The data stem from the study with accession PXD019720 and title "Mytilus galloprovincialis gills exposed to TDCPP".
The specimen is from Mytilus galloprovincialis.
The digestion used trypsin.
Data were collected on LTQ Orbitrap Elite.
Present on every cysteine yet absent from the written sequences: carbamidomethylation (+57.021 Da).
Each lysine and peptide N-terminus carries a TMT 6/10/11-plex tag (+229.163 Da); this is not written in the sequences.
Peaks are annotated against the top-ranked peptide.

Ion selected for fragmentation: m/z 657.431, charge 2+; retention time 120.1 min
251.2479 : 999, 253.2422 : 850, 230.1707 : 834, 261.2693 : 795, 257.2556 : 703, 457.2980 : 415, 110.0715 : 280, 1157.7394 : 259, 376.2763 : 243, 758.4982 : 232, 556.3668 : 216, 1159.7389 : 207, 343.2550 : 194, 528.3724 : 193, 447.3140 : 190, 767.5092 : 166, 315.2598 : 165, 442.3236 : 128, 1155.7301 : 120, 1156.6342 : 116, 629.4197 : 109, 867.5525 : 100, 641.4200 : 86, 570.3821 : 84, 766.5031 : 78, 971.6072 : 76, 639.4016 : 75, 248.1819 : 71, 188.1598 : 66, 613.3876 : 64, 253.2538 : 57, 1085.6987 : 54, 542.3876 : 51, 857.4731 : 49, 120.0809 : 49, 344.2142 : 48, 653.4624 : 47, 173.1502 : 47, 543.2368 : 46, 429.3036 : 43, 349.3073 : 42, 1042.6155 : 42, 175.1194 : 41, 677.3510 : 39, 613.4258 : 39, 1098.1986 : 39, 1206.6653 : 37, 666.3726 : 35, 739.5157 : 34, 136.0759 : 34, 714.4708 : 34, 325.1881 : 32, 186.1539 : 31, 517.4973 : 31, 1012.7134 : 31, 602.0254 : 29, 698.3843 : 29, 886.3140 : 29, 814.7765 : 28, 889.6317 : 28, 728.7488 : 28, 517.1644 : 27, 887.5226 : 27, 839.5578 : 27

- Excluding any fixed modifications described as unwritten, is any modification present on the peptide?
  No, none.

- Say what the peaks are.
  y1 +K: 376.2763
y2 +A: 447.3140
y5 +TPL: 758.4982
y7 +NV: 971.6072
b1 +L: 343.2550
b2 +N: 457.2980
b3 +V: 556.3668
b6 +TPL: 867.5525
y3-H2O: 542.3876
y6-H2O: 839.5578
b4-H2O: 639.4016
a1: 315.2598
a2: 429.3036
a3: 528.3724
cleaved tag: 230.1707

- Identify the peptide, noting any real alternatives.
  - LNVTPLAK	95%

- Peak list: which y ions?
  y1, y2, y5 and y7.